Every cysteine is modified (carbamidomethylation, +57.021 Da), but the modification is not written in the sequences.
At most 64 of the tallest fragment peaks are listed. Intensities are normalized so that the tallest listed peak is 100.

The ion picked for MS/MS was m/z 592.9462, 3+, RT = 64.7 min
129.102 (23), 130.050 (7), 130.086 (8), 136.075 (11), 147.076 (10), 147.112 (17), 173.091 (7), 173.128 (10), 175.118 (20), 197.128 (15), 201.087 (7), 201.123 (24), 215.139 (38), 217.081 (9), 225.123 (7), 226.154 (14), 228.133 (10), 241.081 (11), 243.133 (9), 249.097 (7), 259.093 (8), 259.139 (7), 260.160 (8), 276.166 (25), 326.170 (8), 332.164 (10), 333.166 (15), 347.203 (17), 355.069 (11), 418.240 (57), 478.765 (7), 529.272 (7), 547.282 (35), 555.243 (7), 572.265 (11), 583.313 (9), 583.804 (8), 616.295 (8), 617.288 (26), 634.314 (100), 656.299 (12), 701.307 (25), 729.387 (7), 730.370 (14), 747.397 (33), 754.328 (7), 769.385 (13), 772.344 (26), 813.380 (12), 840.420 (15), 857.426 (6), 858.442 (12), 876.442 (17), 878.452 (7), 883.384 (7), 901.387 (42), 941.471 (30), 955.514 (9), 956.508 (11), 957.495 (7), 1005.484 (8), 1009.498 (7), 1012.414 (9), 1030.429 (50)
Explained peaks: 175.118 is y1 +R, 276.166 is y2 +T, 347.203 is y3 +A, 418.240 is y4 +A, 547.282 is y5 +E, 634.314 is y6 +S, 747.397 is y7 +L, 876.442 is y8 +E, 1005.484 is y9 +E, 572.265 is b5, 701.307 is b6 +E, 772.344 is b7 +A, 901.387 is b8 +E, 1030.429 is b9 +E, 259.139 is y2-17, 529.272 is y5-18, 617.288 is y6-17, 729.387 is y7-18, 730.370 is y7-17, 555.243 is b5-17, 754.328 is b7-18, 883.384 is b8-18, 1012.414 is b9-18, 173.091 is int(AT), 173.128 is int(LS-28), 201.087 is int(EA), 201.123 is int(LS), 215.139 is int(EL-28), 217.081 is int(SE), 225.123 is int(EL-18), 241.081 is int(EE-18), 243.133 is int(EL), 259.093 is int(EE)
Candidate: KGEEQEAEELSEAATR (confident, 99%)
Molecular formula: C71H117N21O32 | Monoisotopic mass: 1775.8174 Da | Precursor mass error: -0.3 ppm | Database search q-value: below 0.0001 | Protein match: Bicarbonate transporter-like transmembrane domain-containing protein (MEDL_56138, A0A8S3UN20) | Location: 416-431 | Organism: Mytilus edulis | Neutral mass: 1775.817 Da

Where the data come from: The sample was obtained from Mytilus edulis. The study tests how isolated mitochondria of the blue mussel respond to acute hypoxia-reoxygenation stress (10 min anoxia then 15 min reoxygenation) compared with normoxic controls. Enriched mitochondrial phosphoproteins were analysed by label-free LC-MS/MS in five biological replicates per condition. Recorded for this sample: material: digestive gland mitochondria; extract: phosphoprotein enrichment; treatment: hypoxia-reoxygenation (10 min anoxia, 15 min reoxygenation). Protease used: trypsin. Mass spectrometer: Q Exactive.